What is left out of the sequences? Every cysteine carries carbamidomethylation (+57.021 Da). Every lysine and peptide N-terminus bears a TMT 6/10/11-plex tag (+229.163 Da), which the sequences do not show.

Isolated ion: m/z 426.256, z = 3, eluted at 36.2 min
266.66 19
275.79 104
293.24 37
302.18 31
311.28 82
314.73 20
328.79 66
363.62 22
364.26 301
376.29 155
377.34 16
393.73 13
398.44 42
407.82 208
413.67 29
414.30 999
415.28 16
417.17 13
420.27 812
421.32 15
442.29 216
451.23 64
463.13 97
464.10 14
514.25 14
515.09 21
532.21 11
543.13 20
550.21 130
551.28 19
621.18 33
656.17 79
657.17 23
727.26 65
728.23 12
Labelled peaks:
* 275.79 = y3++
* 302.18 = y4-H2O++
* 311.28 = y4++
* 328.79 = b4++
* 364.26 = b5++
* 376.29 = y1
* 377.34 = y1 M+1
* 407.82 = b6++
* 420.27 = precursor-H2O+++
* 442.29 = b7-H2O++
* 451.23 = b7++
* 463.13 = y2
* 464.10 = y2 M+1
* 515.09 = a3
* 543.13 = b3
* 550.21 = y3
* 551.28 = y3 M+1
* 621.18 = y4
* 656.17 = b4
* 657.17 = b4 M+1
* 727.26 = b5
* 728.23 = b5 M+1
Best candidate: TDPLASSK (prob. 0.99)
Elemental formula: C50[13C]8H99N11[15N]2O18
Share of listed intensity explained: 67%
Cleavages seen: 5 of 7
Protein match: G protein-regulated inducer of neurite outgrowth 1 (Gprin1, Q3UNH4)
Location: 475-482
Residues whose order the peaks leave open: T1-P3

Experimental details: This sample is of Mus musculus origin. Proteolysis: trypsin. Ions fragmented via CID. Fragments were measured at unit resolution, so match them within 0.5 m/z.